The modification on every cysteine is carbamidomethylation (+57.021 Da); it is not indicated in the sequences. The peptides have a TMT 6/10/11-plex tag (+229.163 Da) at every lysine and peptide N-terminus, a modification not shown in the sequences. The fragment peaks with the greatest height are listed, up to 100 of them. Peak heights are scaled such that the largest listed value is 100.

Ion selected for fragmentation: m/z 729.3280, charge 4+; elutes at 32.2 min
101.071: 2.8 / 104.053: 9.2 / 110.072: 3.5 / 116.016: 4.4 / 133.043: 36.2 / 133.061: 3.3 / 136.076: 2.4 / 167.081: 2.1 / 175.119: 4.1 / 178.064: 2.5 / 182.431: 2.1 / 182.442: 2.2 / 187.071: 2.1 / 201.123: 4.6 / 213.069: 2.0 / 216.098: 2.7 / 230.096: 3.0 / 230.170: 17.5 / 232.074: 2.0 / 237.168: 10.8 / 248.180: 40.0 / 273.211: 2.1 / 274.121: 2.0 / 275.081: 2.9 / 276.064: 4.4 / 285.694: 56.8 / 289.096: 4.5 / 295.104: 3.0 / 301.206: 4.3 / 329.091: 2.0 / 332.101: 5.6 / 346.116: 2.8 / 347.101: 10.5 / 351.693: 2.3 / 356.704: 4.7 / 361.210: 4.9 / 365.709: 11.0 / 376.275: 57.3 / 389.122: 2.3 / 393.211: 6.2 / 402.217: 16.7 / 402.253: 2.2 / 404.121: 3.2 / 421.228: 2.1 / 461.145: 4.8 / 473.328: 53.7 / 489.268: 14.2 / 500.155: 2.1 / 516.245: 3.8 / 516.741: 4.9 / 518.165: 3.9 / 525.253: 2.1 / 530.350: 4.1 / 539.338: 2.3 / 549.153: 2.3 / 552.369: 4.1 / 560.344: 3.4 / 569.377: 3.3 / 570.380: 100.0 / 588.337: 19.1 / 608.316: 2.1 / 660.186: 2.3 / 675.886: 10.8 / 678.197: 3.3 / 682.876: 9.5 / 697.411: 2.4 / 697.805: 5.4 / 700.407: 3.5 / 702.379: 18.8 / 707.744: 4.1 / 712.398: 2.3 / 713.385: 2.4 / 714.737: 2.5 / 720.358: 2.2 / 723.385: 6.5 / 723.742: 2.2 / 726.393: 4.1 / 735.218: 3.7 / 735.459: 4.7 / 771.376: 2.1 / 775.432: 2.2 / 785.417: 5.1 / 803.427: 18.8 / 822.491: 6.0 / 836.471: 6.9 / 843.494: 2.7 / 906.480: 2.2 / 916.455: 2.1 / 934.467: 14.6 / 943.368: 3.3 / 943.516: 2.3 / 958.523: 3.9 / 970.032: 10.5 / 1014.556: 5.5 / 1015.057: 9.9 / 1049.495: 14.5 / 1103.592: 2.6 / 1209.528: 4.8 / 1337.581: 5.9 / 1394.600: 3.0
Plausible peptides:
1) MQVNTMDCQGCGNCADICPPK (0.99)
Mods: only the fixed ones
Theoretical neutral mass: 2913.2776 Da
Error: +1.8 ppm
Matched intensity: 67%
Cleavages seen: 16 of 20
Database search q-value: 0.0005
Protein's organism: Oceanidesulfovibrio marinus
Neutral mass: 2913.283 Da
Labelled peaks: 570.380 (y3+), 376.275 (y1+), 285.694 (y3++), 473.328 (y2+), 133.043 (imm(C(cam))), 588.337 (b3+), 803.427 (b5+), 702.379 (b4+), 230.170 (cleaved tag), 934.467 (b6+), 1049.495 (b7+), 489.268 (b2+), 365.709 (y4++), 237.168 (y2++), 347.101 (int(CAD)), 104.053 (imm(M)), 1337.581 (b9+), 332.101 (int(CGN)), 785.417 (b5-H2O+), 361.210 (b1+), 461.145 (int(DCQG)), 1209.528 (b8+), 289.096 (int(CQ)), 276.064 (int(DC)), 552.369 (y3-H2O+), 958.523 (y6+), 560.344 (a3+), 404.121 (int(DCQ)), 1394.600 (b10+), 275.081 (int(NC)), 346.116 (int(CQG)), 101.071 (imm(Q)), 843.494 (y5+), 216.098 (int(NT)), 713.385 (y4-NH3+), 712.398 (y4-H2O+), 389.122 (int(GCGN)), 775.432 (a5+), 916.455 (b6-H2O+), 187.071 (int(AD)), 274.121 (int(IC)), 232.074 (int(CA))

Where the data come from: Derived from Oceanidesulfovibrio marinus. A sulfate-reducing bacterium isolated from deep-sea cold seep sediment was grown in sulfate-reducing medium with different added sulfur sources (sulfate, thiosulfate, sulfite, sulfide) or incubated in situ at a cold seep versus the laboratory, and its proteome was compared by TMT-labelled quantitative proteomics. The runs are high-pH reverse-phase fractions of a pooled TMT-labelled peptide mixture. Conditions of this sample: run type: fraction series; strain: CS1; material: cells. Peptides were produced with trypsin as the protease. The spectra come from Q Exactive Plus, and fragmentation was by HCD.